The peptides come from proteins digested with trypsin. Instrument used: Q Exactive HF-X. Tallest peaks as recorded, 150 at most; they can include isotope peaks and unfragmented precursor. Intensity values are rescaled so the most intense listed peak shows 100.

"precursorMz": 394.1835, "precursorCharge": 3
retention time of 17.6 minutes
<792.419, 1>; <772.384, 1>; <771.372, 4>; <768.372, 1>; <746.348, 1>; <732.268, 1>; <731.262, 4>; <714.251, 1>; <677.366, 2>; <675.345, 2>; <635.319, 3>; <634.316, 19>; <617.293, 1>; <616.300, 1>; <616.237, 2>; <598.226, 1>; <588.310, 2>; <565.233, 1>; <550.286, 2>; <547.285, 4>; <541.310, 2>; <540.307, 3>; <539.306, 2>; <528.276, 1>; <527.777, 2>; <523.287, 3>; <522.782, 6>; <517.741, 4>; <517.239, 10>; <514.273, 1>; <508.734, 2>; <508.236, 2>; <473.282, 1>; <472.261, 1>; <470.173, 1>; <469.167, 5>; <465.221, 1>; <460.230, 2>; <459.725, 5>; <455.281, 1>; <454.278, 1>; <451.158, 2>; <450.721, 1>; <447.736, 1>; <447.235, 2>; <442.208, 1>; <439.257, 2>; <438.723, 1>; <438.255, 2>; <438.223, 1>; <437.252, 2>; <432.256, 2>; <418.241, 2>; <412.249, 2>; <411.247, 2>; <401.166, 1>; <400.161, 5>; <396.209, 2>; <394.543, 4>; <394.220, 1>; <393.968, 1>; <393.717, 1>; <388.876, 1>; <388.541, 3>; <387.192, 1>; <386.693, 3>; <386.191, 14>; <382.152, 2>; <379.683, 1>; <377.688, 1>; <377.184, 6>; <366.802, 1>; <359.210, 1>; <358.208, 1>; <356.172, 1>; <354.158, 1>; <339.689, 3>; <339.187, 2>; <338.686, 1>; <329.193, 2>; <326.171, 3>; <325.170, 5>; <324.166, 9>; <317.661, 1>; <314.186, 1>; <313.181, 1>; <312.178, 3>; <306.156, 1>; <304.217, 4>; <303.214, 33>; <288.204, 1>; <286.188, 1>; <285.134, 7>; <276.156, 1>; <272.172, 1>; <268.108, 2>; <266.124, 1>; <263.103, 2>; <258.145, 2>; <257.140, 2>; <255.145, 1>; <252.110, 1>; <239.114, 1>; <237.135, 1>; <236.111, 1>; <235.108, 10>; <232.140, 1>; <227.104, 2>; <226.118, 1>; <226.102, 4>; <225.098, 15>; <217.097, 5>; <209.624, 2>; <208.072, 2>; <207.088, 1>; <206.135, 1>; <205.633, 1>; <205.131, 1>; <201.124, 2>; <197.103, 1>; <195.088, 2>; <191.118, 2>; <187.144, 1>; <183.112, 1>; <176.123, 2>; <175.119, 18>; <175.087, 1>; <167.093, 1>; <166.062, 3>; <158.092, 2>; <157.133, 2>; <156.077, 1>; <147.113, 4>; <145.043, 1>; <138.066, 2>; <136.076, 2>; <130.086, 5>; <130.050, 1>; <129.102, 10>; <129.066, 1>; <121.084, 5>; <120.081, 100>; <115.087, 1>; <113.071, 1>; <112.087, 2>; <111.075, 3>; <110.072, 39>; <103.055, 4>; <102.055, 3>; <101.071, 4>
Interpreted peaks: 175.12 y1, 303.21 y2, 418.24 y3, 209.62 y3^2, 547.29 y4, 634.32 y5, 317.66 y5^2, 771.37 y6, 386.19 y6^2, 459.73 y7^2, 517.24 y8^2, 263.10 b2, 382.15 b6^2, 158.09 y1-NH3, 286.19 y2-NH3, 616.30 y5-H2O, 617.29 y5-NH3, 377.18 y6-H2O^2, 450.72 y7-H2O^2, 508.24 y8-H2O^2, 235.11 a2, 257.14 int. FH-CO, 285.13 int. FH, 400.16 int. DFH, 469.17 int. HSED, 102.06 imm E, 110.07 imm H, 112.09 imm R-NH3, 120.08 imm F, 111.08 imm H+i, 121.08 imm F+i, 176.12 y1+i, 236.11 a2+i, 304.22 y2+i, 377.69 y6-H2O^2+i, 386.69 y6^2+i, 387.19 y6^2+2i, 401.17 int. DFH+i, 460.23 y7^2+i, 470.17 int. HSED+i, 508.73 y8-H2O^2+i, 517.74 y8^2+i, 635.32 y5+i
Matches: {"FDFHSEDKR": "very high, 99%"}
Modifications: none
Looks chimeric with: SHVLQLTNHQVHR (4+), giving 225.10 b2, 312.18 y2, 324.17 b3, 411.25 y3, 437.25 b4, 539.31 y4